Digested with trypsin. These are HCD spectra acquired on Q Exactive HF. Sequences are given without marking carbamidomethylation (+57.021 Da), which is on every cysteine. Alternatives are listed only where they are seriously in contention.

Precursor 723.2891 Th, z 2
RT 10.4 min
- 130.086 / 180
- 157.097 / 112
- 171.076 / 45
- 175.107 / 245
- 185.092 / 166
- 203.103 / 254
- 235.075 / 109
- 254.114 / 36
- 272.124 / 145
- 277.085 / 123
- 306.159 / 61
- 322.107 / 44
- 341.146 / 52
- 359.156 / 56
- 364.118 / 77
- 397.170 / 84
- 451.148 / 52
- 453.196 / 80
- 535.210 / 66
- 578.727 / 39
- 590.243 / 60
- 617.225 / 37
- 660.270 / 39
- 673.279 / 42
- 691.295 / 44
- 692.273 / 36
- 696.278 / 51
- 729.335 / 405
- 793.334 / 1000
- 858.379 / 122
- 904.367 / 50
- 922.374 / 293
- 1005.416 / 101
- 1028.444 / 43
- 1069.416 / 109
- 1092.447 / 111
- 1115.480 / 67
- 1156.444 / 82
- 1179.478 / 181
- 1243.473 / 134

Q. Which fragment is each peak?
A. 175.107 [a2], 185.092 [b2-H2O], 203.103 [b2], 235.075 [int. SM[Oxidation]], 272.124 [b3-H2O], 277.085 [int. M[Oxidation]E], 306.159 [y2], 322.107 [int. SSM[Oxidation]], 341.146 [int. EPN], 359.156 [b4-H2O], 364.118 [int. SM[Oxidation]E], 397.170 [y6^2+], 451.148 [int. SSM[Oxidation]E], 453.196 [y3], 535.210 [y8^2+], 578.727 [y9^2+], 691.295 [precursor-CH4SO^2+], 696.278 [y5], 729.335 [y6-CH4SO], 793.334 [y6], 858.379 [y7-CH4SO], 904.367 [y7-H2O], 922.374 [y7], 1005.416 [y8-CH4SO], 1069.416 [y8], 1092.447 [y9-CH4SO], 1156.444 [y9], 1179.478 [y10-CH4SO], 1243.473 [y10]

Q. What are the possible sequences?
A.
#1 TTSSM[Oxidation]EPNEM[Oxidation]MR	probable
#2 TTSSM[Oxidation]EPNEMM[Oxidation]R	outside chance

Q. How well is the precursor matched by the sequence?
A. Expected m/z 723.2889; deviation +0.3 ppm.

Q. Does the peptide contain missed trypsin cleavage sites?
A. None.

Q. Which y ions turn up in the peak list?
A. y2, y3, y5, y6, y7, y8, y9 and y10.